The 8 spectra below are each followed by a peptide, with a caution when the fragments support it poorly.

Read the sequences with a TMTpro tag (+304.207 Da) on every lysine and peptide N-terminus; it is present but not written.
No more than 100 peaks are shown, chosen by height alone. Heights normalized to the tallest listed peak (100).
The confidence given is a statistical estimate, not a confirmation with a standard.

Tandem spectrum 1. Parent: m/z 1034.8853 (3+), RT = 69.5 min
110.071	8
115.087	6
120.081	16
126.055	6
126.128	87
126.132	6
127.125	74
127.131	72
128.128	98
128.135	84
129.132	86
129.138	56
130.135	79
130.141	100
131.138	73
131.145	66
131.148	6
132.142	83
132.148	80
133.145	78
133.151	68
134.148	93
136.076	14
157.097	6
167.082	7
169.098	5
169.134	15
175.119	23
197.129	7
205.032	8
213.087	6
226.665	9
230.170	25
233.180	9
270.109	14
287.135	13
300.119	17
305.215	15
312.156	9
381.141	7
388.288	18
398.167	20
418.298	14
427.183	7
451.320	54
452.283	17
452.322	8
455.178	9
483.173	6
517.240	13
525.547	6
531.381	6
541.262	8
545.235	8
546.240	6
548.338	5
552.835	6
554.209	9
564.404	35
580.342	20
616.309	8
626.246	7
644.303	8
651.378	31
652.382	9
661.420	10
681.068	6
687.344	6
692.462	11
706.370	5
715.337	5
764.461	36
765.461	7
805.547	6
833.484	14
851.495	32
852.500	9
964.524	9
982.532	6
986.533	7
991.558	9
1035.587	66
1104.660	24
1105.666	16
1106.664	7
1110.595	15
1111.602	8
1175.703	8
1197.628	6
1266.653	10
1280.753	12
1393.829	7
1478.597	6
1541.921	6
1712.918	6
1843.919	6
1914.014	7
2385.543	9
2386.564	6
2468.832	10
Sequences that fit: {"FQALSMQSSPN(deam)GQFVAPSDIQLK": "70%", "FQALSMQSSPNGQFVAPSDIQLK at M+1": "15%"}
Peak labels for the first candidate: {"120.081": "immonium F", "126.128": "reporter", "126.132": "reporter", "127.125": "reporter", "127.131": "reporter", "128.128": "reporter", "128.135": "reporter", "129.132": "reporter", "129.138": "reporter", "130.135": "reporter", "130.141": "reporter", "131.138": "reporter", "131.145": "reporter", "131.148": "reporter", "132.142": "reporter", "132.148": "reporter", "133.145": "reporter", "133.151": "reporter", "134.148": "reporter", "270.109": "int(PN(deam)G)", "300.119": "int(SPN(deam))", "305.215": "tag ion", "398.167": "int(PN(deam)GQ)", "451.320": "y1", "452.283": "b1", "452.322": "y1 13C", "541.262": "int(PSDIQ)", "545.235": "int(PN(deam)GQF)", "546.240": "int(PN(deam)GQF) 13C", "552.835": "y7(2+)", "564.404": "y2", "580.342": "b2", "644.303": "int(PN(deam)GQFV)", "651.378": "b3", "652.382": "b3 13C", "692.462": "y3", "764.461": "b4", "765.461": "b4 13C", "805.547": "y4", "833.484": "b5-H2O", "851.495": "b5", "852.500": "b5 13C", "964.524": "b6-H2O", "982.532": "b6", "1104.660": "y7", "1105.666": "y7 13C", "1106.664": "y7 13C2", "1110.595": "b7", "1111.602": "b7 13C", "1175.703": "y8", "1197.628": "b8", "1266.653": "b9-H2O"}

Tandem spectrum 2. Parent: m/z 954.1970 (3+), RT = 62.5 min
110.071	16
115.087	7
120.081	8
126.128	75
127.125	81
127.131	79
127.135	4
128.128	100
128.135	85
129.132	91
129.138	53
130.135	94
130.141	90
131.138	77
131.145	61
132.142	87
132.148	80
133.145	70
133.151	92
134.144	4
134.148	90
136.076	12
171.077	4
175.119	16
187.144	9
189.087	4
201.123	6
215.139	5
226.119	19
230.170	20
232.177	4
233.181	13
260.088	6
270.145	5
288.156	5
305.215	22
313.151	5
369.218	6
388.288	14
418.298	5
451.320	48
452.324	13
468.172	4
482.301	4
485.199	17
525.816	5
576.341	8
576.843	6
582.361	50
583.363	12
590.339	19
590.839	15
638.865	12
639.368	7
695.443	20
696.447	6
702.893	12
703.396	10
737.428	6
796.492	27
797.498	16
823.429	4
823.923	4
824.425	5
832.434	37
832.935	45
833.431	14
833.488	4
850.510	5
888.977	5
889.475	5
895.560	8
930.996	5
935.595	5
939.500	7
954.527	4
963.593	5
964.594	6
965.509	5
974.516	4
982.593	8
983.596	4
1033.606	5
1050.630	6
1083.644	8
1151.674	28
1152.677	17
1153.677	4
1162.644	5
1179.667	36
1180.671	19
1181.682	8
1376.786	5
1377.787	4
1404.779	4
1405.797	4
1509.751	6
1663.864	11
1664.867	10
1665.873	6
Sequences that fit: {"RFELLSEPQSGDLTSVTLMK at M+1": "99%"}
PTMs: only the fixed ones
Theoretical neutral mass: 2858.5709 Da
Peak labels: {"120.081": "immonium F", "126.128": "reporter", "127.125": "reporter", "127.131": "reporter", "127.135": "reporter", "128.128": "reporter", "128.135": "reporter", "129.132": "reporter", "129.138": "reporter", "130.135": "reporter", "130.141": "reporter", "131.138": "reporter", "131.145": "reporter", "132.142": "reporter", "132.148": "reporter", "133.145": "reporter", "133.151": "reporter", "134.144": "reporter", "134.148": "reporter", "171.077": "int(TS-H2O)", "187.144": "int(LT-CO)", "189.087": "int(TS)", "201.123": "int(LS)", "215.139": "int(LT)", "226.119": "int(PQ)", "260.088": "int(SGD)", "270.145": "int(TSV-H2O)", "288.156": "int(TSV)", "305.215": "tag ion", "313.151": "int(PQS)", "369.218": "b3(2+)", "451.320": "y1", "452.324": "y1 13C", "482.301": "b5(2+)", "485.199": "int(PQSGD)", "525.816": "b6(2+)", "582.361": "y2", "583.363": "y2 13C", "590.339": "b7(2+)", "590.839": "b7(2+) 13C", "638.865": "b8(2+)", "639.368": "b8(2+) 13C", "695.443": "y3", "696.447": "y3 13C", "702.893": "b9(2+)", "703.396": "b9(2+) 13C", "737.428": "b3", "796.492": "y4", "797.498": "y4 13C", "823.429": "b12-H2O(2+)", "823.923": "b12-H2O(2+) 13C", "824.425": "b12-H2O(2+) 13C2", "832.434": "b12(2+)", "832.935": "b12(2+) 13C", "833.431": "b12(2+) 13C2", "833.488": "b4-NH3", "850.510": "b4", "888.977": "b13(2+)", "889.475": "b13(2+) 13C", "895.560": "y5", "930.996": "b14-NH3(2+)", "935.595": "a5", "939.500": "b14(2+)", "963.593": "b5", "964.594": "b5 13C", "982.593": "y6", "983.596": "y6 13C", "1033.606": "b6-NH3", "1050.630": "b6", "1083.644": "y7", "1151.674": "a7", "1152.677": "a7 13C", "1153.677": "a7 13C2", "1162.644": "b7-NH3", "1179.667": "b7", "1180.671": "b7 13C", "1181.682": "b7 13C2", "1376.786": "a9", "1377.787": "a9 13C", "1404.779": "b9", "1663.864": "b12", "1664.867": "b12 13C", "1665.873": "b12 13C2"}

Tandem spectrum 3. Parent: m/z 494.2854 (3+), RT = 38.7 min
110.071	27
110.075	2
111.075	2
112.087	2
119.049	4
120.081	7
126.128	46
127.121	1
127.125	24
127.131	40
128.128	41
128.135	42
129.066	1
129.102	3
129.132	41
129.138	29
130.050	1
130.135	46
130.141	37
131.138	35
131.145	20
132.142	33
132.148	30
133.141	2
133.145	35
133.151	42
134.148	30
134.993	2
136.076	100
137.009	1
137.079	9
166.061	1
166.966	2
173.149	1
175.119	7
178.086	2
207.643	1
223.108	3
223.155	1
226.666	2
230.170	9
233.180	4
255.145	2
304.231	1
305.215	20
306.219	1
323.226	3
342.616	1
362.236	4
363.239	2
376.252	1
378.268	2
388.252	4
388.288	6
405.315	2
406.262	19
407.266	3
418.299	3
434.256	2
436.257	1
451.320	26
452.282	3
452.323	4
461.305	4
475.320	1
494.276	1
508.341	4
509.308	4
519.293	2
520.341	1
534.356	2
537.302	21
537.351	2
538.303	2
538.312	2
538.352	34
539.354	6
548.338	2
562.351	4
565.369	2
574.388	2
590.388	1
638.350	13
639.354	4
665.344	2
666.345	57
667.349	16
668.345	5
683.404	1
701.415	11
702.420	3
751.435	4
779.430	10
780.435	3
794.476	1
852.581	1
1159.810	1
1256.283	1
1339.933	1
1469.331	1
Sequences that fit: {"TMEIYSK at M+1": "99%"}
PTMs: only the fixed ones
Theoretical neutral mass: 1478.8300 Da
Peak labels: {"126.128": "reporter", "127.121": "reporter", "127.125": "reporter", "127.131": "reporter", "128.128": "reporter", "128.135": "reporter", "129.132": "reporter", "129.138": "reporter", "130.135": "reporter", "130.141": "reporter", "131.138": "reporter", "131.145": "reporter", "132.142": "reporter", "132.148": "reporter", "133.141": "reporter", "133.145": "reporter", "133.151": "reporter", "134.148": "reporter", "136.076": "immonium Y", "137.079": "immonium Y 13C", "305.215": "tag ion", "306.219": "tag ion 13C", "378.268": "a1", "406.262": "b1", "407.266": "b1 13C", "451.320": "y1", "452.323": "y1 13C", "509.308": "a2", "519.293": "b2-H2O", "520.341": "y2-H2O", "537.302": "b2", "538.303": "b2 13C", "538.352": "y2", "539.354": "y2 13C", "638.350": "a3", "639.354": "a3 13C", "666.345": "b3", "667.349": "b3 13C", "683.404": "y3-H2O", "701.415": "y3", "702.420": "y3 13C", "751.435": "a4", "779.430": "b4", "780.435": "b4 13C"}

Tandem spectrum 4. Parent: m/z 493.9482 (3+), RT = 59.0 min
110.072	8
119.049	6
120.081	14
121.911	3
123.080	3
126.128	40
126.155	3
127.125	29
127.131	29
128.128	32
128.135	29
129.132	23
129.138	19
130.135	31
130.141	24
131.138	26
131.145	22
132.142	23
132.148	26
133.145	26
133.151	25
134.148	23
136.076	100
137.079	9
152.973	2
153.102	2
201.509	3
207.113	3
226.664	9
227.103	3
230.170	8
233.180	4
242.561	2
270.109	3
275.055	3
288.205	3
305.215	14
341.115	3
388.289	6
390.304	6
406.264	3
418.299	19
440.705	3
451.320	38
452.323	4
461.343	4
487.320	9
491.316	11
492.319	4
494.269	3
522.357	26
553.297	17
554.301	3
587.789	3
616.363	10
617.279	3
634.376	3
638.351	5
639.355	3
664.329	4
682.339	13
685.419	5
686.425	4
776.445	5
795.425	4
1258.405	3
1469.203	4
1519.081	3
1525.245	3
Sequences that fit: {"IC(diox)ELYAK": "85%"}
PTMs: dioxidation on C2
Theoretical neutral mass: 1478.8300 Da
Peak labels: {"126.128": "reporter", "127.125": "reporter", "127.131": "reporter", "128.128": "reporter", "128.135": "reporter", "129.132": "reporter", "129.138": "reporter", "130.135": "reporter", "130.141": "reporter", "131.138": "reporter", "131.145": "reporter", "132.142": "reporter", "132.148": "reporter", "133.145": "reporter", "133.151": "reporter", "134.148": "reporter", "136.076": "immonium Y", "137.079": "immonium Y 13C", "305.215": "tag ion", "390.304": "a1", "418.299": "b1", "451.320": "y1", "452.323": "y1 13C", "522.357": "y2", "553.297": "b2", "554.301": "b2 13C", "664.329": "b3-H2O", "682.339": "b3", "685.419": "y3", "686.425": "y3 13C", "795.425": "b4"}

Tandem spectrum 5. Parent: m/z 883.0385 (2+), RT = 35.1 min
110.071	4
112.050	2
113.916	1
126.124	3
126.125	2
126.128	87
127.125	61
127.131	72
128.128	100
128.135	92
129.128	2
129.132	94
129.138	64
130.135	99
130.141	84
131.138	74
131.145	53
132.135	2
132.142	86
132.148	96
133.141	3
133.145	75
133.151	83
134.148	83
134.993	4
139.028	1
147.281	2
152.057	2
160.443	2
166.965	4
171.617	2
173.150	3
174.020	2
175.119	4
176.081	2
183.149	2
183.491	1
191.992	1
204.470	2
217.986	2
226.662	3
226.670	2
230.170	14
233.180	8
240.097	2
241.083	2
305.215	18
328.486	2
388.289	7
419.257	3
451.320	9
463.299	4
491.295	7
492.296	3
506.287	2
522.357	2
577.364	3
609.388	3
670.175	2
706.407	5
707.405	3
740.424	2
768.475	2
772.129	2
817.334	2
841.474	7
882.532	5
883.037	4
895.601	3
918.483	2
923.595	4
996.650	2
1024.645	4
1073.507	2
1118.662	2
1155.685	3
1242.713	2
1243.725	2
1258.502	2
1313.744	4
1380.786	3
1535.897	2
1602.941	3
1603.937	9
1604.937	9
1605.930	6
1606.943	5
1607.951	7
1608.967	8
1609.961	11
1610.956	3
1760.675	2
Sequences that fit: {"WKTMSAK at M+1": "99%"}
PTMs: only the fixed ones
Theoretical neutral mass: 1763.0585 Da
Peak labels: {"126.124": "reporter", "126.125": "reporter", "126.128": "reporter", "127.125": "reporter", "127.131": "reporter", "128.128": "reporter", "128.135": "reporter", "129.128": "reporter", "129.132": "reporter", "129.138": "reporter", "130.135": "reporter", "130.141": "reporter", "131.138": "reporter", "131.145": "reporter", "132.135": "reporter", "132.142": "reporter", "132.148": "reporter", "133.141": "reporter", "133.145": "reporter", "133.151": "reporter", "134.148": "reporter", "305.215": "tag ion", "451.320": "y1", "463.299": "a1", "491.295": "b1", "492.296": "b1 13C", "522.357": "y2", "609.388": "y3", "740.424": "y4", "841.474": "y5", "882.532": "p(2+)", "883.037": "p(2+) 13C", "895.601": "a2", "923.595": "b2", "996.650": "a3", "1024.645": "b3", "1155.685": "b4", "1242.713": "b5", "1243.725": "b5 13C", "1313.744": "b6"}

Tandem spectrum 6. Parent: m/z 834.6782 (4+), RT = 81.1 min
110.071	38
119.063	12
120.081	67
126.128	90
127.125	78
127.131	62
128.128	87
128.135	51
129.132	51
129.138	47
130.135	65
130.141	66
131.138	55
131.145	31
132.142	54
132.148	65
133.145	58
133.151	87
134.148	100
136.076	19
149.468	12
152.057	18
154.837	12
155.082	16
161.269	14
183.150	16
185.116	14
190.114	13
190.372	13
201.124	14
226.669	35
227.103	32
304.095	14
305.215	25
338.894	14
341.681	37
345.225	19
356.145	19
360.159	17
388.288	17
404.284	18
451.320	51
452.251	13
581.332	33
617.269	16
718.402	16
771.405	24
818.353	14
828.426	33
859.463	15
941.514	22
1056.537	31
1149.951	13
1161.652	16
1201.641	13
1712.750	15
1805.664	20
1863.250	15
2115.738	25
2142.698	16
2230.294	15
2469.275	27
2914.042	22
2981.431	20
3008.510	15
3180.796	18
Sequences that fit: {"M(ox)FTAGIDLMDMASDILQPKGDDVAR at M+1": "90%"}
PTMs: oxidation on M1
Theoretical neutral mass: 3333.6904 Da
Peak labels: {"120.081": "immonium F", "126.128": "reporter", "127.125": "reporter", "127.131": "reporter", "128.128": "reporter", "128.135": "reporter", "129.132": "reporter", "129.138": "reporter", "130.135": "reporter", "130.141": "reporter", "131.138": "reporter", "131.145": "reporter", "132.142": "reporter", "132.148": "reporter", "133.145": "reporter", "133.151": "reporter", "134.148": "reporter", "305.215": "tag ion", "345.225": "y3", "360.159": "int(DLM)", "452.251": "b1", "581.332": "y8(2+)", "771.405": "b4", "828.426": "b5", "941.514": "b6", "1056.537": "b7", "1161.652": "y8"}

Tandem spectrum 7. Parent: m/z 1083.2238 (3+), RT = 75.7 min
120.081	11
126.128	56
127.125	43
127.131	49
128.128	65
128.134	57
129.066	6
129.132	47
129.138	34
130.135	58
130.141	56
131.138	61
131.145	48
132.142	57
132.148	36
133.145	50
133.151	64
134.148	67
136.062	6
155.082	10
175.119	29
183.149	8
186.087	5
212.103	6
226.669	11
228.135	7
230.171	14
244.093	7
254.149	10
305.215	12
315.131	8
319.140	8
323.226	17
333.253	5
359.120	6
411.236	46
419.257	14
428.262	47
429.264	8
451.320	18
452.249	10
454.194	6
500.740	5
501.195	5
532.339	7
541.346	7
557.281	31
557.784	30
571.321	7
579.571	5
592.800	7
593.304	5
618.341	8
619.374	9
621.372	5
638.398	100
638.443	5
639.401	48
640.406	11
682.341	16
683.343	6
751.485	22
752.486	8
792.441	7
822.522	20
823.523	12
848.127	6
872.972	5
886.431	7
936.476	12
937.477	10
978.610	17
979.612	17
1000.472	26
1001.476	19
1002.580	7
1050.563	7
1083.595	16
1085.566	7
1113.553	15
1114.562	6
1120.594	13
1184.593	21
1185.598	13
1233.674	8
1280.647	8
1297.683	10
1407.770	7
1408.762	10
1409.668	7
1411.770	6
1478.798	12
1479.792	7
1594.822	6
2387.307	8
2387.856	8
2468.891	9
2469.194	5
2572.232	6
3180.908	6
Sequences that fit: {"M(ox)TEFGNLALIDQDAGQEDGVAIPLPGVR at M+1": "95%"}
PTMs: oxidation on M1
Theoretical neutral mass: 3245.6563 Da
Peak labels: {"120.081": "immonium F", "126.128": "reporter", "127.125": "reporter", "127.131": "reporter", "128.128": "reporter", "128.134": "reporter", "129.066": "int(AG)", "129.132": "reporter", "129.138": "reporter", "130.135": "reporter", "130.141": "reporter", "131.138": "reporter", "131.145": "reporter", "132.142": "reporter", "132.148": "reporter", "133.145": "reporter", "133.151": "reporter", "134.148": "reporter", "155.082": "int(PG)", "175.119": "y1", "186.087": "int(GQ)", "228.135": "int(NL)", "244.093": "int(DQ)", "254.149": "int(PGV)", "305.215": "tag ion", "315.131": "int(QDA)", "319.140": "int(FGN)", "359.120": "int(DQD)", "411.236": "y4-NH3", "428.262": "y4", "429.264": "y4 13C", "452.249": "b1", "541.346": "y5", "618.341": "b3-CH4SO", "621.372": "y6-NH3", "638.398": "y6", "639.401": "y6 13C", "640.406": "y6 13C2", "682.341": "b3", "683.343": "b3 13C", "751.485": "y7", "752.486": "y7 13C", "822.522": "y8", "823.523": "y8 13C", "886.431": "b5", "936.476": "b6-CH4SO", "937.477": "b6-CH4SO 13C", "978.610": "y10", "979.612": "y10 13C", "1000.472": "b6", "1001.476": "b6 13C", "1085.566": "a7", "1113.553": "b7", "1114.562": "b7 13C", "1120.594": "b8-CH4SO", "1184.593": "b8", "1185.598": "b8 13C", "1233.674": "b9-CH4SO", "1280.647": "b9-NH3", "1297.683": "b9", "1407.770": "y14", "1408.762": "y14 13C", "1478.798": "y15", "1479.792": "y15 13C"}

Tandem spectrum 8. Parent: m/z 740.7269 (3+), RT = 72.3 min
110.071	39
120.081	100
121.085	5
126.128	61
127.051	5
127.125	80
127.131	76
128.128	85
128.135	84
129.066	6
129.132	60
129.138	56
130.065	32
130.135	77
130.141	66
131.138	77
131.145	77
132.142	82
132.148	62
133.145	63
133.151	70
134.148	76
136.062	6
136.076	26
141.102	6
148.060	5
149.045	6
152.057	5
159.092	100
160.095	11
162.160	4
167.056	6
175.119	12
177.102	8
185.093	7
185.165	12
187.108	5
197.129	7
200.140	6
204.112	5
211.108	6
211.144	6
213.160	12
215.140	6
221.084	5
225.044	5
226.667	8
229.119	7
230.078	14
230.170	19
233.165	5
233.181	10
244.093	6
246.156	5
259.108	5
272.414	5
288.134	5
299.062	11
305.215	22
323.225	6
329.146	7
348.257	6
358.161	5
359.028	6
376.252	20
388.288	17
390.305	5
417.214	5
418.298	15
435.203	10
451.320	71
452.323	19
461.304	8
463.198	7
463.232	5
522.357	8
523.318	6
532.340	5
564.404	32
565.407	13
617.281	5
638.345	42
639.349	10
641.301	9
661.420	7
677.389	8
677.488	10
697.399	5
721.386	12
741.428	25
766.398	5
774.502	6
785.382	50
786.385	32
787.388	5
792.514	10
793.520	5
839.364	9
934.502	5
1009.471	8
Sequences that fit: {"AFDM(ox)WAGDVNDLLK at M+1": "95%"}
PTMs: oxidation on M4
Theoretical neutral mass: 2218.1589 Da
Peak labels: {"120.081": "immonium F", "121.085": "immonium F 13C", "126.128": "reporter", "127.125": "reporter", "127.131": "reporter", "128.128": "reporter", "128.135": "reporter", "129.066": "int(AG)", "129.132": "reporter", "129.138": "reporter", "130.135": "reporter", "130.141": "reporter", "131.138": "reporter", "131.145": "reporter", "132.142": "reporter", "132.148": "reporter", "133.145": "reporter", "133.151": "reporter", "134.148": "reporter", "159.092": "immonium W", "160.095": "immonium W 13C", "229.119": "int(DL)", "230.078": "int(ND)", "244.093": "int(AGD)", "305.215": "tag ion", "329.146": "int(DVN)", "348.257": "a1", "376.252": "b1", "451.320": "y1", "452.323": "y1 13C", "523.318": "b2", "564.404": "y2", "565.407": "y2 13C", "638.345": "b3", "639.349": "b3 13C", "677.488": "y3", "721.386": "b4-CH4SO", "774.502": "y4-H2O", "785.382": "b4", "786.385": "b4 13C", "787.388": "b4 13C2", "792.514": "y4", "793.520": "y4 13C"}

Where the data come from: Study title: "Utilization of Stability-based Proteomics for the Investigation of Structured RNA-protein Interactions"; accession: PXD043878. The sample was obtained from Homo sapiens. Digestion enzyme: trypsin. Instrument: Orbitrap Exploris 480 (fragmentation by HCD).